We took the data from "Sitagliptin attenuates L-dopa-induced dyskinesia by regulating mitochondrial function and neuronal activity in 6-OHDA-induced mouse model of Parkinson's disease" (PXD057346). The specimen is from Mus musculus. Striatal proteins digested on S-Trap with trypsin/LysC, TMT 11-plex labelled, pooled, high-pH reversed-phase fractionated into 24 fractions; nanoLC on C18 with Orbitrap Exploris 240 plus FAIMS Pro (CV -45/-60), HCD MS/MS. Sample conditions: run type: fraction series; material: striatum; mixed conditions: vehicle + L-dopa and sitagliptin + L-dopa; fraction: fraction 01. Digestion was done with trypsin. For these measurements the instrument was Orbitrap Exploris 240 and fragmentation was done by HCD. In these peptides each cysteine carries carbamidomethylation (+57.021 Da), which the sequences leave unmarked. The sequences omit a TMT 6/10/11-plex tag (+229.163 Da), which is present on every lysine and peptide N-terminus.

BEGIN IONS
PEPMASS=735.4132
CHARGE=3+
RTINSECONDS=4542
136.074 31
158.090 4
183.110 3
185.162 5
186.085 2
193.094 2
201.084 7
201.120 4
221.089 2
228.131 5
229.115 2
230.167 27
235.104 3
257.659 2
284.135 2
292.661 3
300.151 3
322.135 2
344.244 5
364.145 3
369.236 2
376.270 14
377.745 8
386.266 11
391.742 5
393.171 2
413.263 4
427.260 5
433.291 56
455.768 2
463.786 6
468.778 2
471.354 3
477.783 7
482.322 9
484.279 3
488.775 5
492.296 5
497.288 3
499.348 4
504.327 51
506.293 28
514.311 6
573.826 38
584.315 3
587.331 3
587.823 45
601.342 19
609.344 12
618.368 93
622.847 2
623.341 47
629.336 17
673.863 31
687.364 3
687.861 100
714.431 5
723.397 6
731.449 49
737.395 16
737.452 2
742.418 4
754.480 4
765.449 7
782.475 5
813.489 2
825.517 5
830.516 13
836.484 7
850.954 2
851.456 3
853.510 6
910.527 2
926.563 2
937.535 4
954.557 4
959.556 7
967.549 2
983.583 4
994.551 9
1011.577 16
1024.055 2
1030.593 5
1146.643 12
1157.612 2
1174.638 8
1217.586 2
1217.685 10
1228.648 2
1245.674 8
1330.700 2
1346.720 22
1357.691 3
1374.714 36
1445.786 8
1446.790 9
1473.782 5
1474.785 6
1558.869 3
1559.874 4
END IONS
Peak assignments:
136.074,immonium Y
158.090,internal NA-CO
186.085,internal NA
193.094,internal GY-CO
201.084,internal AE
201.120,internal EV-CO
221.089,internal GY
228.131,internal IN
229.115,internal EV
230.167,tag ion
235.104,internal YA
284.135,internal PW
300.151,internal AEV
322.135,internal TGY
364.145,internal YAE
376.270,y1
386.266,b1
391.742,b4++
393.171,internal ATGY
427.260,b5++
433.291,y2
468.778,b6-H2O++
471.354,a2
477.783,b6++
482.322,b2-NH3
497.288,b7-H2O++
499.348,b2
504.327,y3
506.293,b7++
587.823,b8++
601.342,y4-NH3
618.368,y4
623.341,b9++
687.861,b10++
714.431,y5-NH3
731.449,y5
737.395,b11++
754.480,a4
765.449,b4-NH3
782.475,b4
813.489,y6-NH3
825.517,a5
830.516,y6
836.484,b5-NH3
850.954,b13++
851.456,b13++ iso1
853.510,b5
926.563,a6
937.535,b6-NH3
954.557,b6
959.556,y7
983.583,a7
994.551,b7-NH3
1011.577,b7
1030.593,y8
1146.643,a8
1157.612,b8-NH3
1174.638,b8
1217.685,a9
1228.648,b9-NH3
1245.674,b9
1346.720,a10
1357.691,b10-NH3
1374.714,b10
1445.786,a11
1446.790,a11 iso1
1473.782,b11
1474.785,b11 iso1
Candidate: RLPWATGYAEVINAGK (very strong)
Calculated monoisotopic mass: 2203.2519 Da | Matched intensity: 82% | Protein match: Protein phosphatase 1H (Ppm1h, Q3UYC0) | Location: 73-88 | Species: Mus musculus | Neutral mass: 2203.218 Da